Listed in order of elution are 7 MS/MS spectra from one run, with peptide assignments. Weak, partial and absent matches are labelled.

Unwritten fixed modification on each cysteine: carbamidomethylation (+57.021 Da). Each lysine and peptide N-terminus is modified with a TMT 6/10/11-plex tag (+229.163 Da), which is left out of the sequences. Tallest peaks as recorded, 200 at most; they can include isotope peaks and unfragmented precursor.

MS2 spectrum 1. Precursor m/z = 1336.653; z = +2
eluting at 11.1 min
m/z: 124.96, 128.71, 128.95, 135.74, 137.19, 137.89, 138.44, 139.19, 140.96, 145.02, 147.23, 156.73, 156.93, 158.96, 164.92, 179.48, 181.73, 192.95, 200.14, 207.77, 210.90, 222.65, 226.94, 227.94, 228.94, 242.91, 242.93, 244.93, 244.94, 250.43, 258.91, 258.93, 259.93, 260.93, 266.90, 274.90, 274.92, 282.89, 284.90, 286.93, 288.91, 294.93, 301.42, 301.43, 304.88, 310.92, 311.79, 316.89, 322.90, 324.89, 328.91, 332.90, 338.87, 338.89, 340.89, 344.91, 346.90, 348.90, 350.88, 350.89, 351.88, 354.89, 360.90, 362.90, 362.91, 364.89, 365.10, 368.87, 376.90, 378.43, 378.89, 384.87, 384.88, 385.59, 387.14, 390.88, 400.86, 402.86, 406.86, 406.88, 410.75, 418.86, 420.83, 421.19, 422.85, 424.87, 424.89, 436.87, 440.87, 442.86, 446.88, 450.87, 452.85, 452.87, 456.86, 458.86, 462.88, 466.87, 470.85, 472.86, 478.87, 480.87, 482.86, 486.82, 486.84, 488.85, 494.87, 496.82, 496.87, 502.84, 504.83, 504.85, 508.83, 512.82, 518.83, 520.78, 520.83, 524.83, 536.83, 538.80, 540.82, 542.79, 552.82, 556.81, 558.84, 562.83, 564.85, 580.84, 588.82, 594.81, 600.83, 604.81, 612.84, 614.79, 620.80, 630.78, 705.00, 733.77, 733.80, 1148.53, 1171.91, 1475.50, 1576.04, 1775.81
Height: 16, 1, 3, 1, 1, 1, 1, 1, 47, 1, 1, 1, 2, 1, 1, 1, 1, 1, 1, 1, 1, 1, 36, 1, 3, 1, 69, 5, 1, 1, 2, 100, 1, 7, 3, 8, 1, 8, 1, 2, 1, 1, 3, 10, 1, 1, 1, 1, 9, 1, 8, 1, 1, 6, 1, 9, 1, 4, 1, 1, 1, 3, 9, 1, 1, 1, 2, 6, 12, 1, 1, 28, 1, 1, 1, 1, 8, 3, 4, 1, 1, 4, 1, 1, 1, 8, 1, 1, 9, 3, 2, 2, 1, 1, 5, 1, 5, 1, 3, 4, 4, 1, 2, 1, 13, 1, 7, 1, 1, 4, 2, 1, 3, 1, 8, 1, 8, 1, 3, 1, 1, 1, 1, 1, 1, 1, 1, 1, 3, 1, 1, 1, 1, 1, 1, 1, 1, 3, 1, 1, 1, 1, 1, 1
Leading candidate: unassigned

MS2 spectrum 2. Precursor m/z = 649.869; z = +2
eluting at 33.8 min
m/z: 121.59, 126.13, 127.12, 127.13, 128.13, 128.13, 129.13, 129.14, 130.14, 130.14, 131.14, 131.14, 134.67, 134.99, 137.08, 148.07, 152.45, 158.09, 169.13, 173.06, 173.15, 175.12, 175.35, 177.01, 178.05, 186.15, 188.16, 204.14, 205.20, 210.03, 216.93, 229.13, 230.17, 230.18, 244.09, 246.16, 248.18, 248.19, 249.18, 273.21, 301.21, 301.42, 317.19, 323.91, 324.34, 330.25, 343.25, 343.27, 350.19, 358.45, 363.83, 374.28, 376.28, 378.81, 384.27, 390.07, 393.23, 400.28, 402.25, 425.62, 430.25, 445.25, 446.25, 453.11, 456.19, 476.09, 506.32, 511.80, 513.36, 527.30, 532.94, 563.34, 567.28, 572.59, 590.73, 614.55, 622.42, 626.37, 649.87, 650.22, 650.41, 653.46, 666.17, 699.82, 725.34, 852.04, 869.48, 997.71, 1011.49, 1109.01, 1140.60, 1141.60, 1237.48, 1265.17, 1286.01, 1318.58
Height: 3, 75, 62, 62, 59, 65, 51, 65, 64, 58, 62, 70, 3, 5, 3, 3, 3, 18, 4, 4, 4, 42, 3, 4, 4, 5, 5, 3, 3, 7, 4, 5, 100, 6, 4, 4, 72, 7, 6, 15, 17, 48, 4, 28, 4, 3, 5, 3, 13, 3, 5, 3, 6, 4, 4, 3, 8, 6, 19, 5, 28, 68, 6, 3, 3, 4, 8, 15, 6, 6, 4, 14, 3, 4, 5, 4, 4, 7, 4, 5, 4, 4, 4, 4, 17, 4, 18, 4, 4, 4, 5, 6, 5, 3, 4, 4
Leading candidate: AEPVLDGAAAR
Estimated confidence: high
Bonds covered: 8 of 10
Fragment annotation: y1 (175.12), y2 (246.16), y3 (317.19), y5 (445.25), y9 (869.48), b1 (301.21), b2 (430.25), b3 (527.30), b4 (626.37), y1-NH3 (158.09), y2-NH3 (229.13), a1 (273.21), a2 (402.25), p++ (649.87), int. DGA (244.09), intact tag (230.17), reporter ion (126.13), reporter ion (127.12), reporter ion (127.13), reporter ion (128.13), reporter ion (128.13), reporter ion (129.13), reporter ion (129.14), reporter ion (130.14), reporter ion (130.14), reporter ion (131.14), reporter ion (131.14), y5 iso1 (446.25)

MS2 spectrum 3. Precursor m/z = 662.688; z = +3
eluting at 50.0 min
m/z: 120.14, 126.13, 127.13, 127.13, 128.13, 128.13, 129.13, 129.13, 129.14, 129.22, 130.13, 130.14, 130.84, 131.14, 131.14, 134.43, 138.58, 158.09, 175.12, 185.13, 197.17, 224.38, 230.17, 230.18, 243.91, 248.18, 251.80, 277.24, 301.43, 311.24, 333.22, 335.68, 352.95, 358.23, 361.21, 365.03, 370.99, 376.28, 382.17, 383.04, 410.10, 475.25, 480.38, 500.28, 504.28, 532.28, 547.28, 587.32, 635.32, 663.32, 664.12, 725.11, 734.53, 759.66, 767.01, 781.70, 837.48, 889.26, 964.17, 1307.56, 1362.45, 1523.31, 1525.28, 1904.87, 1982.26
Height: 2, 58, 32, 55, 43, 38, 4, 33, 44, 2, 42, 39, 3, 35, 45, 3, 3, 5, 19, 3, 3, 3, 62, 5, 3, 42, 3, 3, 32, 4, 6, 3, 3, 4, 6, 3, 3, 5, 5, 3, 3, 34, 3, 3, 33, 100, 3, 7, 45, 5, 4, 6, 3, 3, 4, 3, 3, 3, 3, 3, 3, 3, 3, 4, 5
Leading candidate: unassigned

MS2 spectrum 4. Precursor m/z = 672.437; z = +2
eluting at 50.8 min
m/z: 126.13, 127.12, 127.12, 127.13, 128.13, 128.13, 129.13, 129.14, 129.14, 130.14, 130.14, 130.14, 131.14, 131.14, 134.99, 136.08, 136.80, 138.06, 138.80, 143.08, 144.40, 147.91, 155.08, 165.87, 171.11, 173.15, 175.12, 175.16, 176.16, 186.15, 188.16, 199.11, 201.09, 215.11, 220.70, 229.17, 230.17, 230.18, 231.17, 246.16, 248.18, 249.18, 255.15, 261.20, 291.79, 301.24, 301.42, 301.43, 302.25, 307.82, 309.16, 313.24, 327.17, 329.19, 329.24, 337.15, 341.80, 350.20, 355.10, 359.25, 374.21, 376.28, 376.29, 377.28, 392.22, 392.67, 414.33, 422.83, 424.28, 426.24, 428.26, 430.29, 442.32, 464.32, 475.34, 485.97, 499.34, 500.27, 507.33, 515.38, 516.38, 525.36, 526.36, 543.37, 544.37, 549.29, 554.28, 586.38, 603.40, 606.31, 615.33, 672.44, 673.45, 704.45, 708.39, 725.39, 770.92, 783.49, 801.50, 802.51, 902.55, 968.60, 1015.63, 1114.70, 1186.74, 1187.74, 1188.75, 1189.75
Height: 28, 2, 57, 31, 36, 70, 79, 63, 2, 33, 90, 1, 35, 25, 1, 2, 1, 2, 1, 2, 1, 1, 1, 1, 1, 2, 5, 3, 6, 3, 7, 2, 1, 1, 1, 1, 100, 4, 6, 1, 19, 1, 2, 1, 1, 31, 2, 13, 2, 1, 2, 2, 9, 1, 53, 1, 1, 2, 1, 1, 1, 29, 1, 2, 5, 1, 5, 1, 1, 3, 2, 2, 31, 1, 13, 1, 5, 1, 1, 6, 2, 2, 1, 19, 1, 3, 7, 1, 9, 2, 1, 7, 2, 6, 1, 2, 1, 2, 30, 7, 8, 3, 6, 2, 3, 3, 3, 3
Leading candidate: VLGLELNK
Estimated confidence: low
Fragment annotation: y1 (376.28), y3 (603.40), y6 (902.55), y7 (1015.63), b1 (329.24), b2 (442.32), b3 (499.34), b7 (968.60), y1-NH3 (359.25), y3-NH3 (586.38), a1 (301.24), a2 (414.33), p++ (672.44), intact tag (230.17), reporter ion (126.13), reporter ion (127.12), reporter ion (127.12), reporter ion (127.13), reporter ion (128.13), reporter ion (128.13), reporter ion (129.13), reporter ion (129.14), reporter ion (129.14), reporter ion (130.14), reporter ion (130.14), reporter ion (130.14), reporter ion (131.14), reporter ion (131.14), intact tag iso1 (231.17), a1 iso1 (302.25), y1 iso1 (377.28)

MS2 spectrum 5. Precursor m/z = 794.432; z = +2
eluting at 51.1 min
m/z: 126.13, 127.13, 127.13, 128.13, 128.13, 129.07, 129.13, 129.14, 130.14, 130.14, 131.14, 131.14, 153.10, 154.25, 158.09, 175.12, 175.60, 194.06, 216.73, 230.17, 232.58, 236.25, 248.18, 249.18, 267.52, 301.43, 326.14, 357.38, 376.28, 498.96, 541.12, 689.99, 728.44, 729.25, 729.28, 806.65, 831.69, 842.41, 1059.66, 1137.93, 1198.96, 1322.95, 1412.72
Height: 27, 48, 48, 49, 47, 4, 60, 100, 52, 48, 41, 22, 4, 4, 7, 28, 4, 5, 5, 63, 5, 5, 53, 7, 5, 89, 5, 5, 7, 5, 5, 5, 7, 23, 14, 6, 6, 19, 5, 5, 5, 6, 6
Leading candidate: unknown

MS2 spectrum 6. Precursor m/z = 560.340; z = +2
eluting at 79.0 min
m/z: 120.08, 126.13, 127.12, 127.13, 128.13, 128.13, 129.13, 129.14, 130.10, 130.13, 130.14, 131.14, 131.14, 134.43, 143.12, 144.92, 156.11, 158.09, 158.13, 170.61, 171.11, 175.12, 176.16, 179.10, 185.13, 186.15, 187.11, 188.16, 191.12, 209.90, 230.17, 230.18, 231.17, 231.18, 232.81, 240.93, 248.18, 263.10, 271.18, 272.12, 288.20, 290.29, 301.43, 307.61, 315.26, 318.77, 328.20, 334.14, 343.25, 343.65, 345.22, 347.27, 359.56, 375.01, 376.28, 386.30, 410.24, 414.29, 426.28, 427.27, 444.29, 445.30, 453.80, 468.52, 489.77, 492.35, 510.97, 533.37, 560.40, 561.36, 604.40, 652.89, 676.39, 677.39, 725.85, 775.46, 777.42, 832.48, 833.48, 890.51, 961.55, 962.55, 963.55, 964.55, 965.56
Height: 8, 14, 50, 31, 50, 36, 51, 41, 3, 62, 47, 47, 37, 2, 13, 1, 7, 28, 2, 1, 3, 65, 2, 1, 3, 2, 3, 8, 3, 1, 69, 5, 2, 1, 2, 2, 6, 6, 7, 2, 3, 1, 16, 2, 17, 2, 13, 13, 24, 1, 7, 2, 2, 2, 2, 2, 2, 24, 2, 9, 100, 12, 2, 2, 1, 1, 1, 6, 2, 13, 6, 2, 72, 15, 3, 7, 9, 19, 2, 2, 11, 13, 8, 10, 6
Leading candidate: LAFDVGLR
Estimated confidence: high
Bonds covered: 6 of 7
Fragment annotation: y1 (175.12), y2 (288.20), y3 (345.22), y4 (444.29), y7 (777.42), b1 (343.25), b2 (414.29), b4 (676.39), b5 (775.46), b6 (832.48), y1-NH3 (158.09), y2-NH3 (271.18), y3-NH3 (328.20), y4-H2O (426.28), y4-NH3 (427.27), a1 (315.26), a2 (386.30), a3 (533.37), int. GL-CO (143.12), int. GL (171.11), int. FD (263.10), int. DVG (272.12), int. AFD (334.14), imm F (120.08), intact tag (230.17), reporter ion (126.13), reporter ion (127.12), reporter ion (127.13), reporter ion (128.13), reporter ion (128.13), reporter ion (129.13), reporter ion (129.14), reporter ion (130.13), reporter ion (130.14), reporter ion (131.14), reporter ion (131.14), intact tag iso1 (231.17), y4 iso1 (445.30), b4 iso1 (677.39), b6 iso1 (833.48)

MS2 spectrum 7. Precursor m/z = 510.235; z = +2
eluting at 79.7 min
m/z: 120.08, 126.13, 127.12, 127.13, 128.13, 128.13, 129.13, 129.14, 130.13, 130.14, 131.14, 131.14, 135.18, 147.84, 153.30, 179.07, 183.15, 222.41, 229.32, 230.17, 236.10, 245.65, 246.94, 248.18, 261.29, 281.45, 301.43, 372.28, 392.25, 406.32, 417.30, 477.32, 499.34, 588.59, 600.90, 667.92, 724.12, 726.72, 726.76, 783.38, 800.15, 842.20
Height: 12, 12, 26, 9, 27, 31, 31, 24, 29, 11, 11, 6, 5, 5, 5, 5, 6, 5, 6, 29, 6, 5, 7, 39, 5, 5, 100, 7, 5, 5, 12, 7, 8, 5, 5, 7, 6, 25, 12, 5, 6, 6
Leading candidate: none found

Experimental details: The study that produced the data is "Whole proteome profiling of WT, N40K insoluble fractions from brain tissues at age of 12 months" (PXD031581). The sample was prepared from Mus musculus. Conditions of this sample: run type: fraction series; material: hippocampus; time: 12 months of age; extract: RIPA-insoluble fraction (8 M urea, 2% SDS); tmt mix: wild type and N40K transgenic; fraction: 25. Protein cleavage by trypsin. Measured on Q Exactive HF (HCD).